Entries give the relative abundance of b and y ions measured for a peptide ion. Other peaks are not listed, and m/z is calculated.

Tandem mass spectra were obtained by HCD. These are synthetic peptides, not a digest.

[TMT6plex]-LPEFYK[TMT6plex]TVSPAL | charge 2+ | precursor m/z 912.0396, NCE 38
343.254,100 <b1>;
300.192,16 <y3>;
762.447,15 <b9^2+>;
669.397,14 <b7^2+>;
718.931,12 <b8^2+>;
387.224,7 <y4>;
569.350,7 <b3>;
618.873,7 <b6^2+>;
716.418,4 <b4>;
1480.825,4 <y11>;
203.139,3 <y2>;
846.492,3 <b11^2+>;
879.481,3 <b5>;
944.598,3 <y7>;
440.307,2 <b2>;
1107.661,2 <y8>;
1254.729,2 <y9>;
1236.739,1 <b6>

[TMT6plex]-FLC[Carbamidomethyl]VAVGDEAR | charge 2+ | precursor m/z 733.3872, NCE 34
375.199,100 <y3>;
246.156,97 <y2>;
377.239,65 <b1>;
820.459,51 <b5>;
175.119,47 <y1>;
650.353,34 <b3>;
749.422,34 <b4>;
490.323,33 <b2>;
1091.576,29 <b8>;
1089.536,25 <y10>;
919.527,23 <b6>;
717.353,22 <y7>;
976.452,22 <y9>;
816.421,15 <y8>;
547.247,14 <y5>;
1220.618,12 <b9>;
646.315,10 <y6>;
490.226,5 <y4>;
1291.655,4 <b10>;
274.127,2 <y5^2+>

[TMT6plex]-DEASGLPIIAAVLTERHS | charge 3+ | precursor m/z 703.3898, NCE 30
802.414,100 <b6>;
983.527,61 <y9>;
742.384,53 <y6>;
912.490,49 <y8>;
629.300,46 <y5>;
1012.551,42 <b8>;
841.453,39 <y7>;
689.330,22 <b5>;
653.878,17 <y12^2+>;
1096.611,17 <y10>;
548.809,14 <y10^2+>;
492.267,13 <y9^2+>;
456.749,12 <y8^2+>

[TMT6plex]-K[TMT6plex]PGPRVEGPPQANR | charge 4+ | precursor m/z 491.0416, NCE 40
585.310,100 <y5>;
427.268,90 <b8^3+>;
175.119,63 <y1>;
459.619,57 <b9^3+>;
640.398,57 <b8^2+>;
687.865,55 <y13^2+>;
739.385,42 <y7>;
294.218,38 <b1^2+>;
371.255,27 <b3^2+>;
682.363,24 <y6>;
332.224,23 <b5^3+>;
408.261,23 <b7^3+>;
360.199,22 <y3>;
488.258,19 <y4>;
587.428,19 <b1>;
611.887,19 <b7^2+>;
534.656,18 <b11^3+>;
868.427,17 <y8>;
596.349,14 <b13^3+>;
967.496,13 <y9>;
341.685,12 <y6^2+>;
491.970,10 <b10^3+>;
293.159,8 <y5^2+>;
801.480,8 <b11^2+>;
289.162,7 <y2>;
639.339,7 <y12^2+>;
419.781,3 <b4^2+>;
497.832,3 <b5^2+>;
558.335,3 <b12^3+>;
737.451,3 <b10^2+>;
365.246,2 <b6^3+>;
370.196,1 <y7^2+>

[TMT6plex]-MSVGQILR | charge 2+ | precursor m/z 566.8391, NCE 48
175.119,100 <y1>;
448.243,43 <b2>;
732.391,41 <b5>;
604.333,38 <b4>;
547.311,29 <b3>;
361.211,26 <b1>;
288.203,9 <y2>;
772.468,8 <y7>;
586.367,7 <y5>;
401.287,4 <y3>;
685.436,3 <y6>;
845.475,2 <b6>

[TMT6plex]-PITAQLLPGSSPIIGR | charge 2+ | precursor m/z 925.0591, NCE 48
740.450,100 <b5>;
440.307,84 <b2>;
541.355,75 <b3>;
175.119,71 <y1>;
612.392,64 <b4>;
853.534,38 <b6>;
555.361,35 <y5>;
232.140,25 <y2>;
883.500,25 <y9>;
327.223,19 <b1>;
345.224,17 <y3>;
966.619,11 <b7>;
642.393,9 <y6>;
996.584,7 <y10>;
729.425,4 <y7>;
786.447,4 <y8>;
1109.668,3 <y11>;
1308.763,3 <y13>;
458.309,2 <y4>

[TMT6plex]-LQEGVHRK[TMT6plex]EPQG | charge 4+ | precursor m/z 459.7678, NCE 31
540.809,100 <y7^2+>;
618.854,78 <y9^2+>;
471.313,75 <b2>;
512.640,69 <b9^3+>;
343.254,66 <b1>;
683.375,50 <y10^2+>;
657.377,47 <b4>;
590.343,31 <y8^2+>;
600.355,31 <b3>;
544.991,25 <b10^3+>;
360.875,22 <y7^3+>;
587.677,22 <b11^3+>;
412.905,19 <y9^3+>;
301.151,16 <y3>;
447.256,12 <b6^2+>

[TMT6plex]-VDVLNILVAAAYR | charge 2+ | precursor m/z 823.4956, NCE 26
444.266,100 <b2>;
1202.726,67 <y11>;
329.239,33 <b1>;
1317.753,33 <y12>

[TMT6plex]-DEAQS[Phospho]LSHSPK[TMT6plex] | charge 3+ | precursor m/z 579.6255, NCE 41
473.328,100 <y2>;
560.361,40 <y3>;
376.276,39 <y1>;
474.240,16 <b2>;
545.277,16 <b3>;
345.197,11 <b1>;
673.335,11 <b4>;
349.213,6 <y4^2+>;
784.451,5 <y5>;
697.419,3 <y4>;
237.168,2 <y2^2+>

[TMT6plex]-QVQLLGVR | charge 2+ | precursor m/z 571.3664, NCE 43
585.356,100 <b3>;
175.119,87 <y1>;
358.229,78 <b1>;
457.297,54 <b2>;
698.440,38 <b4>;
444.293,14 <y4>;
784.504,13 <y7>;
331.209,10 <y3>;
685.436,9 <y6>;
811.524,9 <b5>;
868.545,9 <b6>;
274.187,7 <y2>

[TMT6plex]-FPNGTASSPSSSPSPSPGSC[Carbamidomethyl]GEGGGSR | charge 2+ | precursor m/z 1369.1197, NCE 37
377.239,100 <b1>;
1020.416,35 <y11>;
433.215,31 <y5>;
1204.501,24 <y13>;
1388.586,21 <y15>;
991.505,20 <b8>;
746.403,18 <b5>;
817.441,15 <b6>;
904.473,14 <b7>;
588.334,13 <b3>;
645.356,10 <b4>;
175.119,9 <y1>;
619.279,9 <y7>;
779.310,8 <y8>;
1349.653,8 <b12>;
866.342,6 <y9>;
1107.448,5 <y12>;
1262.621,5 <b11>;
376.194,4 <y4>;
474.291,4 <b2>;
1175.589,4 <b10>;
1181.004,4 <y26^2+>;
1291.533,4 <y14>;
262.151,3 <y2>;
873.871,3 <y19^2+>;
923.364,3 <y10>;
1475.618,3 <y16>;
1562.650,3 <y17>;
319.172,2 <y3>;
1649.682,2 <y18>;
1991.836,2 <y22>

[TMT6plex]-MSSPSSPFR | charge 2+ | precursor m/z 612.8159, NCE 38
175.119,100 <y1>;
806.392,74 <b6>;
535.275,62 <b3>;
864.421,56 <y8>;
361.211,47 <b1>;
719.360,36 <b5>;
690.357,33 <y6>;
448.243,29 <b2>;
419.240,22 <y3>;
777.389,22 <y7>;
506.272,11 <y4>;
593.304,6 <y5>;
322.187,2 <y2>

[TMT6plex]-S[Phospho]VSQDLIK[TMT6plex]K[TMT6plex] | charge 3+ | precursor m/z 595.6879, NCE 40
480.355,100 <y4^2+>;
376.276,42 <y1>;
645.413,25 <y7^2+>;
397.169,16 <b1>;
694.948,16 <y8^2+>;
733.534,14 <y2>;
423.812,13 <y3^2+>;
367.270,12 <y2^2+>;
537.868,11 <y5^2+>;
601.897,11 <y6^2+>;
826.355,7 <b5>;
959.702,3 <y4>;
1074.729,3 <y5>

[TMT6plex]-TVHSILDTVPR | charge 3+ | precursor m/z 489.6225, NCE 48
430.286,100 <b2>;
331.218,59 <b1>;
284.176,33 <b3^2+>;
472.288,30 <y4>;
272.172,24 <y2>;
175.119,20 <y1>;
327.692,14 <b4^2+>;
567.345,9 <b3>;
587.315,8 <y5>;
700.399,7 <y6>;
371.240,4 <y3>;
654.377,4 <b4>;
813.483,1 <y7>;
900.515,1 <y8>